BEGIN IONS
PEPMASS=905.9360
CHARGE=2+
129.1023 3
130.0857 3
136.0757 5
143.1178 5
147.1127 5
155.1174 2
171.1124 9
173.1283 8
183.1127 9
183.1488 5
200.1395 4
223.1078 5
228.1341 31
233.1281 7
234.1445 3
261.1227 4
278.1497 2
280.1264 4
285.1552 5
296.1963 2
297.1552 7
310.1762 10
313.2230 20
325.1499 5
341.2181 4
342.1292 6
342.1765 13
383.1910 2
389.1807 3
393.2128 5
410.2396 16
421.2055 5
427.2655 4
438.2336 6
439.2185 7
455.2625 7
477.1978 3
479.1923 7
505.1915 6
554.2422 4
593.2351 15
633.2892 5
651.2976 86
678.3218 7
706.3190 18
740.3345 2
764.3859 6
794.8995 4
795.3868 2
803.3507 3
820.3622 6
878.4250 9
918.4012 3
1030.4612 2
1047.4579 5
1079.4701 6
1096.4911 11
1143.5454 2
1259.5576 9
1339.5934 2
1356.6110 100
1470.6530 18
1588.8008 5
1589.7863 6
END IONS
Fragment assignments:
y1-H2O: 129.1023
y1-NH3: 130.0857
Y immonium: 136.0757
a2: 143.1178
y1: 147.1127
b2: 171.1124
a3: 200.1395
b3: 228.1341
int PY-CO: 233.1281
int PY: 261.1227
int GLN: 285.1552
y2: 310.1762
a4: 313.2230
b4: 341.2181
int PDE: 342.1292
int GGLN: 342.1765
y3-H2O: 421.2055
a5: 427.2655
b5-NH3: 438.2336
y3: 439.2185
b5: 455.2625
int PYW(+31.99): 479.1923
int PDEY: 505.1915
y4: 554.2422
int NPYW(+31.99): 593.2351
y5-H2O: 633.2892
y5: 651.2976
int PYW(+31.99)NI: 706.3190
y6: 764.3859
y7: 878.4250
b9-NH3: 1030.4612
y8-NH3: 1079.4701
y8: 1096.4911
b10-NH3: 1143.5454
y9: 1259.5576
y10-NH3: 1339.5934
y10: 1356.6110
y11: 1470.6530
Best hit: LGGLNPYW(+31.99)NIPDEYK [90%]
Modifications: dioxidation on W8 | Theoretical neutral mass: 1809.8574 Da | Mass error: +0.0 ppm | Explained intensity: 79% | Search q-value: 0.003 | Organism: Flavobacterium johnsoniae | Residues whose order the peaks leave open: L1-G2

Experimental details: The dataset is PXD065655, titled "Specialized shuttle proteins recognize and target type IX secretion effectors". Sampled organism(s): Flavobacterium johnsoniae. Conditions of this sample: strain: CJ1827 (streptomycin-resistant derivative of ATCC 17061); material: cell lysate; medium: Casitone Yeast Extract (CYE); extract: anti-GFP co-immunoprecipitation after DSSO cross-linking. Protein cleavage by trypsin. Tandem mass spectra were obtained on Q Exactive Plus. These are deconvoluted peaks, so an ion of higher charge, the precursor included, can appear at its 1+ m/z.